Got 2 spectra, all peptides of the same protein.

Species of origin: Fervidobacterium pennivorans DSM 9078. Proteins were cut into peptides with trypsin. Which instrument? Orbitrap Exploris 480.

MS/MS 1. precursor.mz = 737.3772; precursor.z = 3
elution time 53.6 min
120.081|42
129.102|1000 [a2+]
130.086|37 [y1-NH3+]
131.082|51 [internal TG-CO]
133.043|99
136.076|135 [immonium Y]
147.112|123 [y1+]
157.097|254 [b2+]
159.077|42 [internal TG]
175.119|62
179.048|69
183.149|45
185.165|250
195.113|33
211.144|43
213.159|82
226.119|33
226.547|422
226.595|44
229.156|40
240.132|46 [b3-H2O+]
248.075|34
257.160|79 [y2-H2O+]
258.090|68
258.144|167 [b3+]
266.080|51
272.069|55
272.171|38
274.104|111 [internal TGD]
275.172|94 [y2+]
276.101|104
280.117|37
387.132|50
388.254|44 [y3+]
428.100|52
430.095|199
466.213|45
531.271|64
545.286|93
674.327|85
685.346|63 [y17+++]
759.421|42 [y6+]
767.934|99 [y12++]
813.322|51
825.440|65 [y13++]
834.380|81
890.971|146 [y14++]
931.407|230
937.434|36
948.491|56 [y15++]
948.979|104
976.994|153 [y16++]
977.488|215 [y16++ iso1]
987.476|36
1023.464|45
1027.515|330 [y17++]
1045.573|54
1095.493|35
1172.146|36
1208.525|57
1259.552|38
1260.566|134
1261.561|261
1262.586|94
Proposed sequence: GVTGDMDYNRLTKEELIQK (confidence 99%)

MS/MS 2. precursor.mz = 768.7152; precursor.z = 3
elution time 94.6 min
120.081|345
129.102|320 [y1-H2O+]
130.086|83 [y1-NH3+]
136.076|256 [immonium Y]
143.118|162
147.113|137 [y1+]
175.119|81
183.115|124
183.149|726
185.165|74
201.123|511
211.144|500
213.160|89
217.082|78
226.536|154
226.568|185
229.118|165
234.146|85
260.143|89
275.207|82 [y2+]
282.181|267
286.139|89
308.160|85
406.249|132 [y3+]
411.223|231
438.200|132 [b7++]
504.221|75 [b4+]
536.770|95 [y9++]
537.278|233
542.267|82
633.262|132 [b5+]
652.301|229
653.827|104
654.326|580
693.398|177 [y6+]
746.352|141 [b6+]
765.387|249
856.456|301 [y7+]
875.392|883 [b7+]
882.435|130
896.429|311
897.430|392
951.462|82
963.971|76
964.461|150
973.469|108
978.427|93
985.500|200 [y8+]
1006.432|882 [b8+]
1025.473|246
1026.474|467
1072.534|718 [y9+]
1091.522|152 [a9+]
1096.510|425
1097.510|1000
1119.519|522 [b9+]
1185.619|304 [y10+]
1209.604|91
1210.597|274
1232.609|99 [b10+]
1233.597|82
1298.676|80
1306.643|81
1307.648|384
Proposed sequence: MRESELEMLLSEYSSIMKK (confidence 99%)

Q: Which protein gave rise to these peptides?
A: Diguanylate cyclase (GGDEF) domain-containing protein (Ferpe_0074, H9U9P3).

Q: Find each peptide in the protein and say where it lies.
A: GVTGDMDYNRLTKEELIQK (2-20), MRESELEMLLSEYSSIMKK (33-51).

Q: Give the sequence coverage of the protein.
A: The protein has 199 residues and they cover 38 of them (19%).